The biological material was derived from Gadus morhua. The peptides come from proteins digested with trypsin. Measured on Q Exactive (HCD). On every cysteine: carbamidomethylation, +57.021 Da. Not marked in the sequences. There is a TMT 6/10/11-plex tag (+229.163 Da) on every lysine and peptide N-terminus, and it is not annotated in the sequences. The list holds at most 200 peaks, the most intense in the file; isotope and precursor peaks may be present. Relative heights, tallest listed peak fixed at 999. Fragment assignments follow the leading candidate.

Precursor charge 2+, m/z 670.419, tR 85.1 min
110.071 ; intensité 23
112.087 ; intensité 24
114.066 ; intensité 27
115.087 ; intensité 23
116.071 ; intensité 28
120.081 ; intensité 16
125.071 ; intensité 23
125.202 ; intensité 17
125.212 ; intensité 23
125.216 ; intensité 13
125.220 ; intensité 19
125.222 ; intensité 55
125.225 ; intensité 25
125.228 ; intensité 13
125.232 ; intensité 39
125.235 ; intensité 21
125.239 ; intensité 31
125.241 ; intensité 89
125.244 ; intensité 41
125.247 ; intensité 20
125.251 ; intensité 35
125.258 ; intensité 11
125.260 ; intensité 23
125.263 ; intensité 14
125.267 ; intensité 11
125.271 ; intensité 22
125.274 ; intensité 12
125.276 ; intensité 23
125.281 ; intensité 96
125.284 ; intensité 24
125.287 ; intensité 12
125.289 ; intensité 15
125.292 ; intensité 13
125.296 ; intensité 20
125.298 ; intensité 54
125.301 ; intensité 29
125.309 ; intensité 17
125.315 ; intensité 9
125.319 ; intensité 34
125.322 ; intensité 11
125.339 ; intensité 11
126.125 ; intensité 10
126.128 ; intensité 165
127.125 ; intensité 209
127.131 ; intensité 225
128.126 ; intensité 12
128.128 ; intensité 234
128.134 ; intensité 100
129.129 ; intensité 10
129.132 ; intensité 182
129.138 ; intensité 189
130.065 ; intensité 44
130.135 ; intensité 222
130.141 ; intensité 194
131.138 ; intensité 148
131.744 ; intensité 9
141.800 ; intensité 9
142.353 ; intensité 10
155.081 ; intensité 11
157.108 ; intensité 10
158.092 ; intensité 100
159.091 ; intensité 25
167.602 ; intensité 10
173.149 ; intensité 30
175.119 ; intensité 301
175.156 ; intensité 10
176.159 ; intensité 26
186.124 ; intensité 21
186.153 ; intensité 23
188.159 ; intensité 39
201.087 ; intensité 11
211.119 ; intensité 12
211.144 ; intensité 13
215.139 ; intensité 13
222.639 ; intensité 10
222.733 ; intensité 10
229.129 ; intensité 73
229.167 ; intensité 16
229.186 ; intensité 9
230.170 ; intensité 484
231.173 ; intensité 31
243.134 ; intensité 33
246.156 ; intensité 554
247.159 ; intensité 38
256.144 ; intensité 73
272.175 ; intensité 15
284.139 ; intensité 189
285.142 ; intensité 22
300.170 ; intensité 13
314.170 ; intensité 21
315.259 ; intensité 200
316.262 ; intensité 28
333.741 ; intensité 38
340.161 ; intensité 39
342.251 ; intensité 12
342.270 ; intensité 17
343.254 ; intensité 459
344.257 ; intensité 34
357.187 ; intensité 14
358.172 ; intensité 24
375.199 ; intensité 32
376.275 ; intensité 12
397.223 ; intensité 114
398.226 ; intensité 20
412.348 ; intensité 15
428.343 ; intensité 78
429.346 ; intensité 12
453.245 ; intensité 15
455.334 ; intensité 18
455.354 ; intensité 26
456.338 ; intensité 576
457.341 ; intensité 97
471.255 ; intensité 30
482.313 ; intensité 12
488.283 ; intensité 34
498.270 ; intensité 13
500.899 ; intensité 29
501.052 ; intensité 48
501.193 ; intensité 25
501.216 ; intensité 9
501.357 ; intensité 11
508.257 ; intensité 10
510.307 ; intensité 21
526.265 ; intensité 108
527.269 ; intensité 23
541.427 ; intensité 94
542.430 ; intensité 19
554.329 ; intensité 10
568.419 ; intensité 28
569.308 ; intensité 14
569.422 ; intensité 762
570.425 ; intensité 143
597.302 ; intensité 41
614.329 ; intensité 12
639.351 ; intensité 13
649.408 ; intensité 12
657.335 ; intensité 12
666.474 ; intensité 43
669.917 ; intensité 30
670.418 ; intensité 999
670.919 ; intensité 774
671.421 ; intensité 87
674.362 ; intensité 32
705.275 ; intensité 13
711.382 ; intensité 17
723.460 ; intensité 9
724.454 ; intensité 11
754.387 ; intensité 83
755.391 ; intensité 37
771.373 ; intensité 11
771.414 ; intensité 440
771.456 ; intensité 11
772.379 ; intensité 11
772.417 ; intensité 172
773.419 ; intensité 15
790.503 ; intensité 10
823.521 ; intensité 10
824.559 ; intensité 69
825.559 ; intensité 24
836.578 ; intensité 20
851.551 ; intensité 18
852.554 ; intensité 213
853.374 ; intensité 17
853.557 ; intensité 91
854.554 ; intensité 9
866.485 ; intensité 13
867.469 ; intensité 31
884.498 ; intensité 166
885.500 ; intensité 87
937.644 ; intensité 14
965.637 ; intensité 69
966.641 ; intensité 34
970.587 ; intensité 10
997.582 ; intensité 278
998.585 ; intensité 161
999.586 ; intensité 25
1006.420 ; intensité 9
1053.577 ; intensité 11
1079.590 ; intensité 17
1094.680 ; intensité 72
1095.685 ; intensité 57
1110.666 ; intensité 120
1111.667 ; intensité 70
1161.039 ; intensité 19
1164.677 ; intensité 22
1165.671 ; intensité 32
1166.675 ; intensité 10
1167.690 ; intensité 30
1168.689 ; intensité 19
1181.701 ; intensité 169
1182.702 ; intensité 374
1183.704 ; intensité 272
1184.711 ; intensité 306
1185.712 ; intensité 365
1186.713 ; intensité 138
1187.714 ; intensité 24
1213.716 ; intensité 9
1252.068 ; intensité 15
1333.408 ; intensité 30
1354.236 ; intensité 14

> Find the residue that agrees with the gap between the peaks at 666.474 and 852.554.
The difference is 186.080, which corresponds to tryptophan (W), residue mass 186.079.

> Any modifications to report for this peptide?
Negative.

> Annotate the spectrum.
imm(R-NH3) 112.087, reporter 126.125, reporter 126.128, reporter 127.125, reporter 127.131, reporter 128.126, reporter 128.128, reporter 128.134, reporter 129.129, reporter 129.132, reporter 129.138, reporter 130.135, reporter 130.141, reporter 131.138, y1-H2O 157.108, y1-NH3 158.092, imm(W) 159.091, y1 175.119, EA internal 201.087, LP internal 211.144, LE-CO internal 215.139, y2-NH3 229.129, intact tag 230.170, intact tag 13C 231.173, LE internal 243.134, y2 246.156, y2 13C 247.159, PW-CO internal 256.144, WL-CO internal 272.175, PW internal 284.139, PW internal 13C 285.142, WL internal 300.170, LEA internal 314.170, a1 315.259, a1 13C 316.262, b1 343.254, b1 13C 344.257, y3-H2O 357.187, y3-NH3 358.172, y3 375.199, LPW internal 397.223, LPW internal 13C 398.226, a2 428.343, a2 13C 429.346, b2 456.338, b2 13C 457.341, y4-NH3 471.255, y4 488.283, LLPW internal 510.307, PWLE internal 526.265, PWLE internal 13C 527.269, a3 541.427, a3 13C 542.430, b3 569.422, b3 13C 570.425, PWLEA internal 597.302, y5-NH3 657.335, b4 666.474, parent(2+) 670.418, parent(2+) 13C 670.919, parent(2+) 13C2 671.421, y5 674.362, y6-NH3 754.387, y6-NH3 13C 755.391, y6 771.414, y6 13C 772.417, y6 13C2 773.419, a5 824.559, a5 13C 825.559, b5 852.554, b5 13C 853.557, b5 13C2 854.554, y7-H2O 866.485, y7-NH3 867.469, y7 884.498, y7 13C 885.500, a6 937.644, b6 965.637, b6 13C 966.641, y8 997.582, y8 13C 998.585, y8 13C2 999.586, b7 1094.680, b7 13C 1095.685

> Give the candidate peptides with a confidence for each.
1. LLLPWLEAR - 99%

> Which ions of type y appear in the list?
y1, y2, y3, y4, y5, y6, y7 and y8.

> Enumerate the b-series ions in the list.
b1, b2, b3, b4, b5, b6 and b7.